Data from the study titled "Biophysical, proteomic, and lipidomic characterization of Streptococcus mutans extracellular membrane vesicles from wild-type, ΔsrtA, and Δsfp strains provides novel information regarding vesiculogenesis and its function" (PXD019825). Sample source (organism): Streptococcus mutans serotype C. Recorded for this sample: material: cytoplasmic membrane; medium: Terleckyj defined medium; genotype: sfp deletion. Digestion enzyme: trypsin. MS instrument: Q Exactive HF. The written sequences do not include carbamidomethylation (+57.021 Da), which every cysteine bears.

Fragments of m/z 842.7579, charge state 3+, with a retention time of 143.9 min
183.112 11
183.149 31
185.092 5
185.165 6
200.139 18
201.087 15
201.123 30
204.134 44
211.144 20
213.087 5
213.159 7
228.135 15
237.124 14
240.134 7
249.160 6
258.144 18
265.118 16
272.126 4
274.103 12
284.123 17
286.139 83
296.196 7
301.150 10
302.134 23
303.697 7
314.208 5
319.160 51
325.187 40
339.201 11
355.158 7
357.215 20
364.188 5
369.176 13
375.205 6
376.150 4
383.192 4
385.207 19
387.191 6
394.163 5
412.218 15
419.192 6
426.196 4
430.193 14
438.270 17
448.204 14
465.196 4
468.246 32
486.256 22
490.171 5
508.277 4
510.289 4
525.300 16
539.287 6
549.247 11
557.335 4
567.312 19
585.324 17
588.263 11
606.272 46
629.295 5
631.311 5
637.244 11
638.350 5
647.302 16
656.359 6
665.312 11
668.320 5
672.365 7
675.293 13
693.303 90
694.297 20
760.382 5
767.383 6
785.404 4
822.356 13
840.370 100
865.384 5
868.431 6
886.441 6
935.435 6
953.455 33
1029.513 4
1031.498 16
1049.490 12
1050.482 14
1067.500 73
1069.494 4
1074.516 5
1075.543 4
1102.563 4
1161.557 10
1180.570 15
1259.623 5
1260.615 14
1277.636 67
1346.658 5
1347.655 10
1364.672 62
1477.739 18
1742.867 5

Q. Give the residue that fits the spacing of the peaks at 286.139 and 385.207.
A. The step is 99.068; valine (V) has residue mass 99.068 and matches it.

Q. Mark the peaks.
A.
m/z 840.370: y8+
m/z 693.303: y7+
m/z 286.139: b3+
m/z 1067.500: y10+
m/z 1277.636: y12+
m/z 1364.672: y13+
m/z 319.160: y3+
m/z 606.272: y6+
m/z 204.134: y2+
m/z 325.187: int(PIN)
m/z 953.455: y9+
m/z 468.246: b5-H2O+
m/z 183.149: int(PI-CO)
m/z 201.123: int(VT)
m/z 302.134: y3-NH3+
m/z 486.256: b5+
m/z 211.144: int(PI)
m/z 357.215: a4+
m/z 567.312: b6-H2O+
m/z 385.207: b4+
m/z 1477.739: y14+
m/z 200.139: int(IN-CO)
m/z 258.144: a3+
m/z 438.270: int(PINL)
m/z 585.324: b6+
m/z 265.118: int(TY)
m/z 1031.498: b10-H2O+
m/z 412.218: int(SPIN)
m/z 201.087: int(AE)
m/z 1180.570: y11+
m/z 228.135: int(IN)
m/z 237.124: int(TY-CO)
m/z 430.193: y4-H2O+
m/z 1050.482: y10-NH3+
m/z 448.204: y4+
m/z 1260.615: y12-NH3+
m/z 675.293: y7-H2O+
m/z 822.356: y8-H2O+
m/z 1049.490: y10-H2O+
m/z 588.263: y6-H2O+
m/z 183.112: int(VT-H2O)
m/z 549.247: y5+
m/z 301.150: y3-H2O+
m/z 1347.655: y13-NH3+
m/z 296.196: int(LVT-H2O)
m/z 213.159: int(LV)
m/z 672.365: int(PINLFS)
m/z 886.441: b9+
m/z 767.383: b8-H2O+
m/z 868.431: b9-H2O+
m/z 935.435: y9-H2O+
m/z 375.205: int(NLF)
m/z 185.165: int(LV-CO)
m/z 656.359: b7+
m/z 638.350: b7-H2O+
m/z 394.163: int(ETY)
m/z 185.092: int(SP)
m/z 1259.623: y12-H2O+
m/z 314.208: int(LVT)
m/z 364.188: int(YIS)
m/z 785.404: b8+
m/z 465.196: int(AETY)
m/z 376.150: int(ETY-H2O)

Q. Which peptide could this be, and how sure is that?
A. GDLVTVAETYISPINLFSGTEN[Deamidated]GK (very high)

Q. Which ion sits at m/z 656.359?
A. The peak at m/z 656.359 is assigned to b7+, which represents the first 7 residues (GDLVTVA), charge 1+.

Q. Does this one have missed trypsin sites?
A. No site was missed.

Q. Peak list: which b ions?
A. b3, b4, b5, b6, b7, b8 and b9.

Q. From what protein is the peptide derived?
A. Lipoprotein (IGS65_008920, A0AAX1K2N1), residues 101 to 124 (not unique: other genes encoding it, 1).